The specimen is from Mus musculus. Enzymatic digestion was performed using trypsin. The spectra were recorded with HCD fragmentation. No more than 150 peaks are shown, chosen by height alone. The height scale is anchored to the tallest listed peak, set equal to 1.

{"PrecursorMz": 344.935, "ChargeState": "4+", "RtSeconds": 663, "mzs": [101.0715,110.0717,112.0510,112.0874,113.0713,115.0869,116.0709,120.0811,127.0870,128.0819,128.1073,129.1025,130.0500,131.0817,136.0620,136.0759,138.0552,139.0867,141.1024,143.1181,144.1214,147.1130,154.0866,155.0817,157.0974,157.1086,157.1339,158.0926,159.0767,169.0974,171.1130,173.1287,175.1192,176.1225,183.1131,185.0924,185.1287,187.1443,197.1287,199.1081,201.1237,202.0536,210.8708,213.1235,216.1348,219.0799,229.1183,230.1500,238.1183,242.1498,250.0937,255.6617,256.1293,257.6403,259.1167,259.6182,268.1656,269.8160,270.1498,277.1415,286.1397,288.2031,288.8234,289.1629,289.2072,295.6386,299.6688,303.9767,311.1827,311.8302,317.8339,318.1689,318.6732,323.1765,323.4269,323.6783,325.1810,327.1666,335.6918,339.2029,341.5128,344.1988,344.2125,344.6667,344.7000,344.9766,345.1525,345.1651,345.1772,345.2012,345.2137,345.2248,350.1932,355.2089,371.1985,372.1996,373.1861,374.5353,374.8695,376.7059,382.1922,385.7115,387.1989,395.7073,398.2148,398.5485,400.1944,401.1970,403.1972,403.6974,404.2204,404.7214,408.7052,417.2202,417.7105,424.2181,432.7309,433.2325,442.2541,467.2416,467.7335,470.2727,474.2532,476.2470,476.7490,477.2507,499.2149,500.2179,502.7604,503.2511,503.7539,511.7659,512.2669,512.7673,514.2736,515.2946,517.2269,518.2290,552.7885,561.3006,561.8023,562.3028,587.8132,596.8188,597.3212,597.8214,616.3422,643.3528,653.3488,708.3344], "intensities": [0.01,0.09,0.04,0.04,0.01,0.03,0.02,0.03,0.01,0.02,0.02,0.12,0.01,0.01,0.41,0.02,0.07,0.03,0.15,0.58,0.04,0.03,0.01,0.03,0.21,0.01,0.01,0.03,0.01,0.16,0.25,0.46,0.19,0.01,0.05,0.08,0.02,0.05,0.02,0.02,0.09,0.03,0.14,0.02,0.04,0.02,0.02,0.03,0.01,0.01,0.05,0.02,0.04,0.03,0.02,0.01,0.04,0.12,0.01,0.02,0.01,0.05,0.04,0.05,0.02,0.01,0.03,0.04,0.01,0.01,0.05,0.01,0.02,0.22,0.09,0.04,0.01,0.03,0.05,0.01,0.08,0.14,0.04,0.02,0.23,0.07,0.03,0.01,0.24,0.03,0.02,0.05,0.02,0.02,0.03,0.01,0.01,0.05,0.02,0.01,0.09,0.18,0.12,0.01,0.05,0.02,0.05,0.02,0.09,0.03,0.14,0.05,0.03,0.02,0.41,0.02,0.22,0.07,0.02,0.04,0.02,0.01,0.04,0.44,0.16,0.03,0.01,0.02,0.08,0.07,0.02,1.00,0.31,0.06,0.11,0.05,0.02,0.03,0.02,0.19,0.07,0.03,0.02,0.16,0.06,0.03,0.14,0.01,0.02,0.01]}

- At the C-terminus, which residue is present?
  R, that is, arginine.

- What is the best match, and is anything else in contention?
  SPAVASGHRPGAGGR (confidence 0.99)

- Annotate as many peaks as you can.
  511.7659 is y11^2+; 143.1181 is internal AV-28; 476.2470 is y10^2+; 512.2669 is y11^2+ M+1; 171.1130 is internal AV; 432.7309 is y9^2+; 323.1765 is y14^4+; 157.0974 is a2; 175.1192 is y1; 561.3006 is y12^2+; 596.8188 is y13^2+; 476.7490 is y10^2+ M+1; 169.0974 is internal PA; 141.1024 is internal PA-28; 404.2204 is y8^2+; 269.8160 is y8^3+; 514.2736 is y6; 323.4269 is y14^4+ M+1; 110.0717 is H immonium; 341.5128 is y11^3+; 502.7604 is y11-18^2+; 185.0924 is b2; 503.2511 is y11-17^2+; 561.8023 is y12^2+ M+1; 433.2325 is y9^2+ M+1; 597.3212 is y13^2+ M+1; 512.7673 is y11^2+ M+2; 335.6918 is y7^2+; 404.7214 is y8^2+ M+1; 400.1944 is y5-17; 398.2148 is y13^3+; 317.8339 is y10^3+; 289.1629 is y3; 374.5353 is y12^3+; 323.6783 is y14^4+ M+2; 268.1656 is internal PAV; 144.1214 is internal AV-28 M+1; 288.8234 is y9^3+; 256.1293 is b3; 112.0874 is R-17 immonium; 467.2416 is y10-18^2+; 155.0817 is internal PG; 257.6403 is y6^2+; 477.2507 is y10^2+ M+2; 562.3028 is y12^2+ M+2; 597.8214 is y13^2+ M+2; 158.0926 is y1-17; 374.8695 is y12^3+ M+1; 552.7885 is y12-17^2+; 398.5485 is y13^3+ M+1; 653.3488 is y7-17; 401.1970 is y5-17 M+1; 424.2181 is y9-17^2+; 503.7539 is y11-17^2+ M+1; 587.8132 is y13-18^2+; 467.7335 is y10-17^2+; 417.2202 is y5; 157.1086 is y1-18; 395.7073 is y8-17^2+; 270.1498 is y8^3+ M+1; 318.1689 is y10^3+ M+1; 238.1183 is b3-18; 339.2029 is internal PAVA; 176.1225 is y1 M+1; 311.1827 is internal RPG; 127.0870 is internal PG-28; 242.1498 is internal AVA; 159.0767 is internal AS; 131.0817 is internal AS-28